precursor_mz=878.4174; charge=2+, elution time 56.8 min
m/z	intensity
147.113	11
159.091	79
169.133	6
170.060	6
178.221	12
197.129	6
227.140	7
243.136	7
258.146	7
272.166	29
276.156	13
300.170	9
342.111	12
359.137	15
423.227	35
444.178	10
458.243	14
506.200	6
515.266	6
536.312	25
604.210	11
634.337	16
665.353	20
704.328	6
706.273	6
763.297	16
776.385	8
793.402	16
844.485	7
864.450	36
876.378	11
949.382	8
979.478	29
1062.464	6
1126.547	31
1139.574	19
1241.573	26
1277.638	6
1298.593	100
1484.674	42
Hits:
1. SAIWGDFDAQEIFEK	near certain, 99%
Mass error: +2.9 ppm
Share of listed intensity explained: 71%
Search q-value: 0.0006
Precursor neutral mass: 1754.820 Da
Residues the ladder does not order: S1-I3, A9-Q10
Labelled peaks:
- y1, 147.113
- y2, 276.156
- y3, 423.227
- y4, 536.312
- y5, 665.353
- y7, 864.450
- y8, 979.478
- y9, 1126.547
- y10, 1241.573
- y11, 1298.593
- y12, 1484.674
- b4, 458.243
- b5, 515.266
- y2-H2O, 258.146
- y6-NH3, 776.385
- int(EI), 243.136
- int(IW), 300.170
- int(WGD), 359.137
- int(DAQE), 444.178
- immonium W, 159.091

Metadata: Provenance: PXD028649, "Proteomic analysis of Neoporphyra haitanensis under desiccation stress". Species of origin: Pyropia haitanensis. Recorded for this sample: material: thalli; treatment: hydrated (control). The digestion used trypsin. MS instrument: Orbitrap Fusion Lumos | fragmentation: HCD.